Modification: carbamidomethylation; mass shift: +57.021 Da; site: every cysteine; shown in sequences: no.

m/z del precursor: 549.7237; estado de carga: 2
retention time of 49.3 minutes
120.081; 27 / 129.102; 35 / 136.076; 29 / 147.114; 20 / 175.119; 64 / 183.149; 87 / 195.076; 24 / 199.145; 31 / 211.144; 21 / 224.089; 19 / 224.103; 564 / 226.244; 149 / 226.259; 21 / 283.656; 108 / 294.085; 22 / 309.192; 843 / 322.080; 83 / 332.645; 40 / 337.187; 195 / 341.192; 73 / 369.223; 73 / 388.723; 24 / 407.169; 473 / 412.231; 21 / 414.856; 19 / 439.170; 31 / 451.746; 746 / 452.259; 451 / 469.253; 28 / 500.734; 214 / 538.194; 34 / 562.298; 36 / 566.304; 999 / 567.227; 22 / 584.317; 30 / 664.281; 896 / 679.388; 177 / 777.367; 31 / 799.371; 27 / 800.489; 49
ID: S[Phospho]GPIPGAPS[Phospho]R (99%)
Monoisotopic mass: 1097.4308 Da | Matched intensity: 55% | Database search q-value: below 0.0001 | Neutral mass: 1097.433 Da
Peak labels:
* 175.12 = y(1)
* 183.15 = internal PI-28
* 211.14 = internal PI
* 224.10 = b(3)-98
* 283.66 = y(6)-98^2
* 294.09 = a(3)
* 322.08 = b(3)
* 332.65 = y(6)^2
* 337.19 = b(4)-98
* 341.19 = y(3)-98
* 388.72 = y(8)-98^2
* 412.23 = y(4)-98
* 439.17 = y(3)
* 469.25 = y(5)-98
* 500.73 = prec-98^2
* 562.30 = b(7)-98
* 566.30 = y(6)-98
* 567.23 = y(5)
* 664.28 = y(6)
* 679.39 = y(7)-98
* 777.37 = y(7)

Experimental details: Taxon: Arabidopsis thaliana. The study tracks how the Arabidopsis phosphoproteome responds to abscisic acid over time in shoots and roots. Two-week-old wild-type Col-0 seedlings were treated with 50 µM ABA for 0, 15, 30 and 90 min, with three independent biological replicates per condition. Recorded for this sample: strain: Col-0; genotype: wild type; material: root; treatment: abscisic acid (ABA); dose: 50 µM; time: 0 min; extract: phosphopeptide enrichment (HAMMOC). The peptides result from digestion with trypsin. MS2 spectra: HCD, acquired on Q Exactive.